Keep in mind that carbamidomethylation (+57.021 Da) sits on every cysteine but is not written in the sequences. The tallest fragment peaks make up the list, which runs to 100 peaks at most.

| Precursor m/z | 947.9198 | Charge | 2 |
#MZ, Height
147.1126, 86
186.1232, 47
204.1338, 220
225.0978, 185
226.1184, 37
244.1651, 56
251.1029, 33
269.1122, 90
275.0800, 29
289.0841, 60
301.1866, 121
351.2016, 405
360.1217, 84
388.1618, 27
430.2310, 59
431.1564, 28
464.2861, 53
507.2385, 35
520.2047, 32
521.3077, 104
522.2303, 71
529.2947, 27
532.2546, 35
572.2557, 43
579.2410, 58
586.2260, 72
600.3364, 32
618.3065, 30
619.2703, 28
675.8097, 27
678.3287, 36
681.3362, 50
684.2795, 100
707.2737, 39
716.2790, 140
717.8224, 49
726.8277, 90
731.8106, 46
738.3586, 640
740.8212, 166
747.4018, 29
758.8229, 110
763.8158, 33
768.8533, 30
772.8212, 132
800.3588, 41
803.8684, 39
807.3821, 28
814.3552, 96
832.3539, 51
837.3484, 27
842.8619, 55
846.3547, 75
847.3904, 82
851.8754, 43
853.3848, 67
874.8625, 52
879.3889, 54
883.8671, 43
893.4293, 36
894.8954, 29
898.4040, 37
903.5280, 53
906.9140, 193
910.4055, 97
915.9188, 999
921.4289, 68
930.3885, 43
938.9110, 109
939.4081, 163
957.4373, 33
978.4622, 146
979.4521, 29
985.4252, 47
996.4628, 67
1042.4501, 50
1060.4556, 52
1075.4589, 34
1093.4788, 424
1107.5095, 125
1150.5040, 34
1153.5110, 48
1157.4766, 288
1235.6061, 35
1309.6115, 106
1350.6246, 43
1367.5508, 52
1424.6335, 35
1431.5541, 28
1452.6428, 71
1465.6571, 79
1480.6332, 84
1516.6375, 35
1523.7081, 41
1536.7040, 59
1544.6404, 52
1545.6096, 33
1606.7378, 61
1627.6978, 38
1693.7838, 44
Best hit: HSM[Oxidation]VDRGWGN[Deamidated]GCGLFGK
Confidence: 0.99
Chemical formula: C80H119N25O25S2
Mass error: +0.0 ppm
Bond coverage: 15 of 16
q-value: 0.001
Observed mass: 1893.825 Da
Stretches of unproven order: G7-W8
Fragment assignments:
147.1126 → y1
186.1232 → y2-H2O
204.1338 → y2
225.0978 → b2
275.0800 → int(GCG)
351.2016 → y3
388.1618 → int(GCGL)
464.2861 → y4
521.3077 → y5
522.2303 → b5-CH4SO
579.2410 → b10 2+
586.2260 → b5
678.3287 → b6-CH4SO
681.3362 → y6
707.2737 → b13-H2O 2+
716.2790 → b13 2+
738.3586 → y7
763.8158 → b14-H2O 2+
772.8212 → b14 2+
837.3484 → b15-H2O 2+
846.3547 → b15 2+
847.3904 → y16-CH4SO 2+
853.3848 → y8
874.8625 → b16 2+
879.3889 → y16 2+
910.4055 → y9
915.9188 → parent-CH4SO 2+
921.4289 → b8-CH4SO
938.9110 → parent-H2O 2+
939.4081 → parent-NH3 2+
957.4373 → a8
985.4252 → b8
1042.4501 → b9
1093.4788 → b10-CH4SO
1150.5040 → b11-CH4SO
1153.5110 → y11
1157.4766 → b10
1309.6115 → y12
1367.5508 → b13-CH4SO
1424.6335 → y13
1431.5541 → b13
1480.6332 → b14-CH4SO
1516.6375 → a14
1523.7081 → y14
1544.6404 → b14
1606.7378 → y15-CH4SO
1627.6978 → b15-CH4SO

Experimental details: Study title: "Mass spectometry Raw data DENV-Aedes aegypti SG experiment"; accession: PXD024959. Species in the dataset: Aedes aegypti and Dengue virus. The peptides result from digestion with trypsin.